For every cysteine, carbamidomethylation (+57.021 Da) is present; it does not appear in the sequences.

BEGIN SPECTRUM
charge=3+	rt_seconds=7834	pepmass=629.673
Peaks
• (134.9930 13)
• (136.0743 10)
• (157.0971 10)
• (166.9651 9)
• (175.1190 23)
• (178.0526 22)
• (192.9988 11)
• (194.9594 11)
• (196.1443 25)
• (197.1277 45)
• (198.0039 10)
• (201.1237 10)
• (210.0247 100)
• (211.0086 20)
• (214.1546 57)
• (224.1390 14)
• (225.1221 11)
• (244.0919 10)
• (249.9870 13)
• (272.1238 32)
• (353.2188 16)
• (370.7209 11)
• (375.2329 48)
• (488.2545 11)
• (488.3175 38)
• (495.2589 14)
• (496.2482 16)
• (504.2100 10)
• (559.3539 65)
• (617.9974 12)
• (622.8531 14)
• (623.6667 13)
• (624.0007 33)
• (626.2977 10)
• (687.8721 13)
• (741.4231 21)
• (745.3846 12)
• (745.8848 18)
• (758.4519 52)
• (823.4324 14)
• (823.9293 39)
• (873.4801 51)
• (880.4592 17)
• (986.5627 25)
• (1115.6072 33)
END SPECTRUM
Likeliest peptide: QLGVDMKELDQAALSIR
Match confidence: confident, 99%
Competing matches: none
PTMs: none | Calculated monoisotopic mass: 1885.9931 Da | Intensity explained: 61% | Backbone bonds with an ion: 11 of 16 | Observed mass: 1885.997 Da
Matched peaks: y1 (175.1190); y3 (375.2329); y4 (488.3175); y5 (559.3539); y7 (758.4519); y8 (873.4801); y9 (986.5627); y10 (1115.6072); y12++ (687.8721); y13++ (745.3846); y15++ (823.4324); y7-NH3 (741.4231); y7-H2O++ (370.7209); b2-H2O (224.1390); b2-NH3 (225.1221); b5-H2O (495.2589); b6-H2O (626.2977); a2 (214.1546); prec-H2O+++ (623.6667); prec-NH3+++ (624.0007); internal GV (157.0971); internal LS (201.1237); internal DQ (244.0919); internal GVD (272.1238); internal DMKE (504.2100); y13++ iso1 (745.8848)

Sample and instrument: Organisms in this study: Leishmania tarentolae and Trypanosoma cruzi cruzi. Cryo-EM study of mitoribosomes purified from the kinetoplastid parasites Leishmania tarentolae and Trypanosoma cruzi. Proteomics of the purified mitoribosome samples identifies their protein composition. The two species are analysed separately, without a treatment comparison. The digesting enzyme was trypsin. Mass spectrometer: Q Exactive.